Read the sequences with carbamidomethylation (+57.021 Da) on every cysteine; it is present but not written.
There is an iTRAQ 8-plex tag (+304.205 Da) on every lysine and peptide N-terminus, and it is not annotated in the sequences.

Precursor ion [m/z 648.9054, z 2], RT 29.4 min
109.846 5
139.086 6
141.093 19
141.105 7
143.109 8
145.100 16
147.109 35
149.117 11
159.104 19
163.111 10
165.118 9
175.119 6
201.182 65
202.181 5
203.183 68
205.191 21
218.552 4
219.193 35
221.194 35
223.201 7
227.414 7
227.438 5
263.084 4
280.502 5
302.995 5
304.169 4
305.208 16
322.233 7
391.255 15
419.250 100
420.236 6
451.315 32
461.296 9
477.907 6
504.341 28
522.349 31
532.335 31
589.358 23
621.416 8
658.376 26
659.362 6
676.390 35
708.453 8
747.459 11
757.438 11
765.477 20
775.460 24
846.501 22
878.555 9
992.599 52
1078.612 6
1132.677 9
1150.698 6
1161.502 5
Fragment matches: 305.21 (whole tag), 391.26 (a1), 419.25 (b1), 451.32 (y1), 504.34 (a2), 522.35 (y2), 532.34 (b2), 589.36 (b3), 621.42 (y3), 658.38 (b4-H2O), 659.36 (b4-NH3), 676.39 (b4), 708.45 (y4), 747.46 (y5-H2O), 757.44 (b5-H2O), 765.48 (y5), 775.46 (b5), 846.50 (b6), 878.56 (y6)
Likeliest peptide: NLGSVAK, probability 99%
Formula: C43[13C]14H101N15[15N]2O16
Monoisotopic mass: 1295.8023 Da
Precursor error: -4.6 ppm
Explained intensity: 46%
Bonds covered: 6 of 6
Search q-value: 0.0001

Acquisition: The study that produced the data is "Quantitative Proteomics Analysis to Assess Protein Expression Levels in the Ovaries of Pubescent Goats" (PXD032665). Organism of origin: Capra hircus. Proteolytic enzyme: trypsin. Acquired on Q Exactive HF.